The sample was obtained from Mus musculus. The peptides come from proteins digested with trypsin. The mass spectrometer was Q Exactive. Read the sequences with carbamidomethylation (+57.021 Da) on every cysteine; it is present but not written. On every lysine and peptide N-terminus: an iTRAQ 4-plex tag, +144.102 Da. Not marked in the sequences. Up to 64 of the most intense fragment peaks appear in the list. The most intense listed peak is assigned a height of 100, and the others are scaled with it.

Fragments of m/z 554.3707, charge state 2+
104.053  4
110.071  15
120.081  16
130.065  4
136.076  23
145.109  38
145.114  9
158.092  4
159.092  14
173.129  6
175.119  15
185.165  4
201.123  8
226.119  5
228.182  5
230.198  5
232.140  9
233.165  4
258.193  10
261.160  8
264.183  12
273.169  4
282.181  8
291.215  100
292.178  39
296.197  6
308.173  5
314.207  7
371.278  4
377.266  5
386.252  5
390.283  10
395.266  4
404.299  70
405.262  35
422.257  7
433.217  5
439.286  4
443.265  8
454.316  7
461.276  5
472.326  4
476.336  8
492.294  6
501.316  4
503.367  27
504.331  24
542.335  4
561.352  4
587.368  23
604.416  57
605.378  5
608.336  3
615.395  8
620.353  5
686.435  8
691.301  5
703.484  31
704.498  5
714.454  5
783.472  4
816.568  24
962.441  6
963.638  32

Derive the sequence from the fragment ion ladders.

In neutral form, the 2+ precursor at m/z 554.3707 has a mass of 1106.727 Da.

y series, read from the C-terminus, starting from water plus a proton (19.018):
y1 291.215: +272.197 = K(+144.10)
y2 404.299: +113.084 = L/I
y3 503.367: +99.068 = V
y4 604.416: +101.049 = T
y5 703.484: +99.068 = V
y6 816.568: +113.084 = L/I
From: last y ion; to: whole peptide (MH+); difference: 291.17 = F with the terminal +144.10

b ions read from the N-terminal end; the starting point is a proton (1.007):
b1 292.178: +291.171 = F with the terminal +144.10
b2 405.262: +113.084 = L/I
b3 504.331: +99.069 = V
b4 605.378: +101.047 = T
End of the b ladder to MH+ - H2O: 484.35 = an unassigned stretch

It matches FLVTVIK, which is 1106.731 Da by calculation. The ladders do not distinguish L from I.

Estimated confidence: confident, 99%
Assignments: y1 = 291.215, y2 = 404.299, y3 = 503.367, y4 = 604.416, y5 = 703.484, y6 = 816.568, b1 = 292.178, b2 = 405.262, b3 = 504.331, b4 = 605.378, b4-H2O = 587.368, b5-H2O = 686.435, a1 = 264.183, a2 = 377.266, a3 = 476.336, int. VT-CO = 173.129, int. VT = 201.123, int. LVT-H2O = 296.197, int. LVT = 314.207, F immonium = 120.081, intact tag = 145.109